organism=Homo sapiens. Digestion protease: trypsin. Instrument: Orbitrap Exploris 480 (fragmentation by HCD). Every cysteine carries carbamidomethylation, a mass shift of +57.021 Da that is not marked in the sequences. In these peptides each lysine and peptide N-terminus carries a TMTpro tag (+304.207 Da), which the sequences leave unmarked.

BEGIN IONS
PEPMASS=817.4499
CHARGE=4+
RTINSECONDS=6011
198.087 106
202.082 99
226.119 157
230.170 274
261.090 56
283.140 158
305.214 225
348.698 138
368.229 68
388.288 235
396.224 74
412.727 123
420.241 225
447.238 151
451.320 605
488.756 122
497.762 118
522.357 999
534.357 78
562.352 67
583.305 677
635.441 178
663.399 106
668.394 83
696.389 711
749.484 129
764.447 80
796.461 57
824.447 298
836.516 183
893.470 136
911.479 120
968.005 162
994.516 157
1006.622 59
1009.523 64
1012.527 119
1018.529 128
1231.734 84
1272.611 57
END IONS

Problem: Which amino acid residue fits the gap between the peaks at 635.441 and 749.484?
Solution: The gap equals 114.043 and corresponds to asparagine (N), which has a residue mass of 114.043.

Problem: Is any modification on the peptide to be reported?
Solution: None.

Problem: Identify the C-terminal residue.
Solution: Lysine, symbol K.

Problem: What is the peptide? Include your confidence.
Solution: DYIQSTMETEKTPQGLSNLAK (99%)

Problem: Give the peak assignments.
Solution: {"202.082": "int(SN)", "226.119": "int(PQ)", "261.090": "int(ME)", "283.140": "int(PQG)", "305.214": "tag ion", "396.224": "int(PQGL)", "420.241": "b1", "451.320": "y1", "522.357": "y2", "534.357": "int(KT)", "562.352": "int(EK)", "583.305": "b2", "635.441": "y3", "663.399": "int(TEK)", "668.394": "a3", "696.389": "b3", "749.484": "y4", "764.447": "int(TEKT)", "824.447": "b4", "836.516": "y5", "893.470": "b5-H2O", "911.479": "b5", "968.005": "b11++", "994.516": "b6-H2O", "1006.622": "y7", "1009.523": "b12-H2O++", "1012.527": "b6", "1018.529": "b12++", "1231.734": "y9", "1272.611": "b8"}

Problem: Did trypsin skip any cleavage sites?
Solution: Total missed: 1 (after K11).

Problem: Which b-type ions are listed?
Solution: b1, b2, b3, b4, b5, b6, b8, b11 and b12.

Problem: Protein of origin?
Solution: EKC/KEOPS complex subunit TP53RK (TP53RK, Q96S44), residues 124 to 144.